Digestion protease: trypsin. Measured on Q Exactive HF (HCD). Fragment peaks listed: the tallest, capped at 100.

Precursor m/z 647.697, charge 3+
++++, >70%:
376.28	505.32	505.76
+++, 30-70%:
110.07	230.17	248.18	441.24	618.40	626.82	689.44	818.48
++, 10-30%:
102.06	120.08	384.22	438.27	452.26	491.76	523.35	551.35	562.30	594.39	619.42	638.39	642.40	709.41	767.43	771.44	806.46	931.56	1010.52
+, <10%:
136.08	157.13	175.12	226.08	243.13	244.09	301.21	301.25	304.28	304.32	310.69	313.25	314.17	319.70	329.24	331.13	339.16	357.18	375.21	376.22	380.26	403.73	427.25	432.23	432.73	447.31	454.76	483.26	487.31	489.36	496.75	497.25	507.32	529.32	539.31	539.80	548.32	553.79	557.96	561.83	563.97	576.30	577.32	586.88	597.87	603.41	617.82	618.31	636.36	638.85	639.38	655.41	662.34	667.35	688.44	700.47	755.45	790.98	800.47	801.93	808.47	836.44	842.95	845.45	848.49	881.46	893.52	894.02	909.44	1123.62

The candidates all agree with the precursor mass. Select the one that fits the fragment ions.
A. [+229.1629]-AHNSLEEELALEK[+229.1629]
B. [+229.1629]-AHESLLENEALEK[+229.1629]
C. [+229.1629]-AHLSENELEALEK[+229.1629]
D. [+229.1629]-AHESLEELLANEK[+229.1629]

(C)

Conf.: 99%
Fragment annotation: b7^2+ (505.76), y2 (505.32), y1 (376.28), y4 (689.44), y3 (618.40), b6^2+ (441.24), whole tag (230.17), y5 (818.48), immonium H (110.07), b9^2+ (626.82), b2 (438.27), b8^2+ (562.30), b3 (551.35), b7 (1010.52), b5 (767.43), b4 (638.39), immonium E (102.06), a3 (523.35), y6 (931.56), b5^2+ (384.22), b6 (881.46), b4^2+ (319.70), b7-NH3^2+ (497.25), y5-H2O (800.47), EN internal (244.09), EL internal (243.13), b10^2+ (662.34), b7-H2O^2+ (496.75), y2-H2O (487.31), b8-NH3^2+ (553.79), b9-NH3^2+ (618.31), b9-H2O^2+ (617.82), b6-NH3^2+ (432.73), b5-H2O^2+ (375.21), b4-H2O^2+ (310.69), b6-H2O^2+ (432.23), b1 (301.21), SEN internal (331.13), EN-H2O internal (226.08), LEA internal (314.17), NEL internal (357.18)